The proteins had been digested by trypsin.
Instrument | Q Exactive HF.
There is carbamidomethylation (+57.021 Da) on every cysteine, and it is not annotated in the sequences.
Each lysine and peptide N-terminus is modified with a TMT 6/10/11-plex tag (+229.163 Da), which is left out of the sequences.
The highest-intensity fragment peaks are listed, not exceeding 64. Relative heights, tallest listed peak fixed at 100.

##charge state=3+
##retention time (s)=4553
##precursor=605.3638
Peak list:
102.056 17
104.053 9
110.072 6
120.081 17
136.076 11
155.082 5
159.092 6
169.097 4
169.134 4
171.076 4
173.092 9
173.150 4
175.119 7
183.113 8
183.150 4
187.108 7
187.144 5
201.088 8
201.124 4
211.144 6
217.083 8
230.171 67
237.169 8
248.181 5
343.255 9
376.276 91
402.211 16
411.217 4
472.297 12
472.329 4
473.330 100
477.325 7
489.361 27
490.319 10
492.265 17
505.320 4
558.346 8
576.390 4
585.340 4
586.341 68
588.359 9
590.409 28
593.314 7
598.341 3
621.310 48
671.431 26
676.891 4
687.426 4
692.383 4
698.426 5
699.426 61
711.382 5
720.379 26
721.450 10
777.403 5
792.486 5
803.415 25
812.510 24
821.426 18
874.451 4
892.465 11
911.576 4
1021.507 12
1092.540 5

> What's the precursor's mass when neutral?
It comes to 1813.070 Da, via (m/z − 1.00728) × 3.

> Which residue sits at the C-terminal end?
K, lysine.

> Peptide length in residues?
Its length is 12 residues.

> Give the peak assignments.
y1 +K at 376.276, y2 +P at 473.330, y2++ at 237.169, y3 +D at 588.359, y4 +V at 687.426, b1 +L at 343.255, b2 +E at 472.297, b3 +N at 586.341, b4 +I at 699.426, b5 +I at 812.510, b6 +V at 911.576, a3 at 558.346, a4 at 671.431, internal-VT-H2O at 183.113, internal-VT at 201.124, internal-TD at 217.083, imm(E) at 102.056, tag ion at 230.171

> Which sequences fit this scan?
* LENIIVTDVDPK (prob. 99%)
Likely co-fragmented peptide: FDEVTAEAMTLK, 3+, precursor 605.00. Ions: y2 at 489.361, b2 at 492.265, y3 at 590.409, b3 at 621.310, b4 at 720.379, y4 at 721.450, y5 at 792.486, b5 at 821.426, b6 at 892.465, b7 at 1021.507, b8 at 1092.540